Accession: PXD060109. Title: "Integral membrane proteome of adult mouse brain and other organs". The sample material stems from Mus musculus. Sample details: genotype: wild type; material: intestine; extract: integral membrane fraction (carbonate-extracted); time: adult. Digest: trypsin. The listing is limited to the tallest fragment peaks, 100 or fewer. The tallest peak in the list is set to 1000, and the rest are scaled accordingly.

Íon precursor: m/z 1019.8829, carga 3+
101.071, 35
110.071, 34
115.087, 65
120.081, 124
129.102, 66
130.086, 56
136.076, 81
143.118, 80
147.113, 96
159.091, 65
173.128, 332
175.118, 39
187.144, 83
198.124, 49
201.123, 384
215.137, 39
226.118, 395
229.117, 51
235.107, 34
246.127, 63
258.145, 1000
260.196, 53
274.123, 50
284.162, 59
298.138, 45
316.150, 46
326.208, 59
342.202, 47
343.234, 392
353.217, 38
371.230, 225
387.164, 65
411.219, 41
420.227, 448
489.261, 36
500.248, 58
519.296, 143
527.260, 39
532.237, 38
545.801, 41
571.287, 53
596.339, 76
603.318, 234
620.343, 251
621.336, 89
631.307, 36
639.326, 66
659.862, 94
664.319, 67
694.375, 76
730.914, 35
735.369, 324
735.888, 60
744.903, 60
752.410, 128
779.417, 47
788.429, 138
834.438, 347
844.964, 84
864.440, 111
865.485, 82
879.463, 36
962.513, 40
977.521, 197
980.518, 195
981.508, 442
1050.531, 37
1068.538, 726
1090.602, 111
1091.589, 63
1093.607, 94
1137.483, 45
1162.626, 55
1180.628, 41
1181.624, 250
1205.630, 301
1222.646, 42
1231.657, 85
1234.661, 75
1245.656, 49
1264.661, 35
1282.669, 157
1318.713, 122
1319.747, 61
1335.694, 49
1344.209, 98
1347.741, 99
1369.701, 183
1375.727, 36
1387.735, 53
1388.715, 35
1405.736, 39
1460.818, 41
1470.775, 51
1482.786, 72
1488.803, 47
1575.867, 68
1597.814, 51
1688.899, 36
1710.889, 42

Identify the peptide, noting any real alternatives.
SLGLPQPGFHSLILDLSTLSFVDTVC[Carbamidomethyl]IK
Posterior probability: 99%

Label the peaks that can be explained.
258.145 b3, 1068.538 y9, 420.227 y3, 981.508 y8, 226.118 internal PQ, 343.234 a4, 201.123 b2, 834.438 y7, 173.128 a2, 735.369 y6, 620.343 y5, 1181.624 y10, 603.318 y5-NH3, 371.230 b4, 1369.701 y12, 1282.669 y11, 519.296 y4, 788.429 b15++, 120.081 immonium F, 1347.741 b13, 1344.209 y24++, 147.113 y1, 1231.657 y22++, 844.964 b16++, 187.144 internal TL-CO, 596.339 b6, 1234.661 b12, 1482.786 y13, 664.319 internal PQPGFH, 129.102 y1-H2O, 639.326 internal PGFHSL, 246.127 internal C[Carbamidomethyl]I-CO, 1319.747 a13, 130.086 y1-NH3, 260.196 y2, 229.117 internal LD, 1597.814 y14, 274.123 internal C[Carbamidomethyl]I, 1335.694 y24-NH3++, 198.124 internal PQ-CO, 779.417 b15-H2O++, 342.202 internal ILD, 316.150 internal DLS, 298.138 internal DLS-H2O, 1222.646 y22-H2O++, 1710.889 y15, 1460.818 b14, 215.137 internal TL, 527.260 internal PQPGF, 353.217 b4-H2O, 1050.531 y9-H2O, 879.463 b9-H2O, 730.914 b14++, 1264.661 y11-H2O, 101.071 immonium Q, 235.107 internal SF, 110.071 immonium H

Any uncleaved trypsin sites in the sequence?
None were missed.

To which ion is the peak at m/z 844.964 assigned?
The identity of the m/z 844.964 peak is b16++: the first 16 residues (SLGLPQPGFHSLILDL), charge 2+.

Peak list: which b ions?
b2, b3, b4, b6, b12, b13, b14, b15 and b16.